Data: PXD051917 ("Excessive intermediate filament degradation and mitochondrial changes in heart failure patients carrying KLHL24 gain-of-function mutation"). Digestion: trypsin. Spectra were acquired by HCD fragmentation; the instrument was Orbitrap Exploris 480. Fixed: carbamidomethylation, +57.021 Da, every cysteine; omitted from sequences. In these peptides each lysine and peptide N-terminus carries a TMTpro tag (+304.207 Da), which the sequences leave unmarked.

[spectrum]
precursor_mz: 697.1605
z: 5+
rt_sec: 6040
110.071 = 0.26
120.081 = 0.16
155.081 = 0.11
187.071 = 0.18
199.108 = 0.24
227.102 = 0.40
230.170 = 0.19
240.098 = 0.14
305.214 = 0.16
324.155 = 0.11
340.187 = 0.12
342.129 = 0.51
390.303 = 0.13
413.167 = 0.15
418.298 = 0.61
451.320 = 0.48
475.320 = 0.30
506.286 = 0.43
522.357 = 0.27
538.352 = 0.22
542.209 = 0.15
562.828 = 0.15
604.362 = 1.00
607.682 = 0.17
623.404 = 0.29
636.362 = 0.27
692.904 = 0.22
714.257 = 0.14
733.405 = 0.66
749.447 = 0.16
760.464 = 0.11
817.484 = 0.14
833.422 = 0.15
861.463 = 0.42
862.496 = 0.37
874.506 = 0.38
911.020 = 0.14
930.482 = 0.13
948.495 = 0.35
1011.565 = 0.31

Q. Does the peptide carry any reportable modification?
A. No modification to report.

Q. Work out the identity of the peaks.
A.
110.071 imm. H
120.081 imm. F
155.081 int(GP)
187.071 int(GE)
199.108 int(PE-CO)
227.102 int(PE)
305.214 whole tag
324.155 int(PPE)
340.187 int(PEL)
342.129 int(PED)
390.303 a1
413.167 int(PEDA)
418.298 b1
451.320 y1
475.320 b2
506.286 y7++
522.357 y2
542.209 int(PEDAE)
562.828 y8++
604.362 b3
607.682 y14+++
623.404 y3
636.362 y9++
692.904 y10++
733.405 b4
749.447 y11++
760.464 y4
817.484 y5
861.463 b5
862.496 y13++
874.506 y6
911.020 y14++
930.482 b6-H2O
948.495 b6
1011.565 y7

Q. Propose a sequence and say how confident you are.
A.
1. IGEEQSPEDAEDGPPELLFIHGGHTAK - 0.99